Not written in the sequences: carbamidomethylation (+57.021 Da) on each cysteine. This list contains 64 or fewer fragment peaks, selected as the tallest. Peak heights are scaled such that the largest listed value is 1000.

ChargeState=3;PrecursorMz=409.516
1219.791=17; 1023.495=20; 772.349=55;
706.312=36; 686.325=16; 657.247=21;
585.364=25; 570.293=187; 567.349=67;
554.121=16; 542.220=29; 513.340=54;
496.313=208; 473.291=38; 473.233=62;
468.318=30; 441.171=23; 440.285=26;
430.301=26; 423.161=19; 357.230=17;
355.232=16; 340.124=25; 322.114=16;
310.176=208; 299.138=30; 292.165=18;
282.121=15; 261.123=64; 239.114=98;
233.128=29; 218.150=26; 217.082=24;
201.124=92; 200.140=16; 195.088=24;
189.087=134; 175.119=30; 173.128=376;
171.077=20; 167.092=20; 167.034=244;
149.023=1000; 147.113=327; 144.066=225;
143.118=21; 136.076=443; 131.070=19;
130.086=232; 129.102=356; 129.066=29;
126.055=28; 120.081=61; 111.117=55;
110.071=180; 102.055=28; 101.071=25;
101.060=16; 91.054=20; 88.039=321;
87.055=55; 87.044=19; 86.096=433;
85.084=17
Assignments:
y(1) +K	147.113
y(2) +Y	310.176
y(4) +PY	570.293
y(6) +SD	772.349
b(2) +DT	217.082
b(5) +THS	542.220
b(6) +D	657.247
y(1)-H2O	129.102
y(1)-NH3	130.086
y(2)-H2O	292.165
a(1)	88.039
a(2)	189.087
int. HSD-H2O	322.114
int. HSD	340.124
int. THSD	441.171
imm H	110.071
imm Y	136.076
Rank 1: DTTHSDPYYK
Reliability: high, 99%
Monoisotopic mass: 1225.5251 Da
Explained intensity: 40%
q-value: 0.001
Measured neutral mass: 1225.526 Da
Stretches of unproven order: D1-T2, T3-H4, P7-Y8

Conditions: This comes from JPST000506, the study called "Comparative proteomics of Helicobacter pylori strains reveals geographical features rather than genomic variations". Protease: trypsin.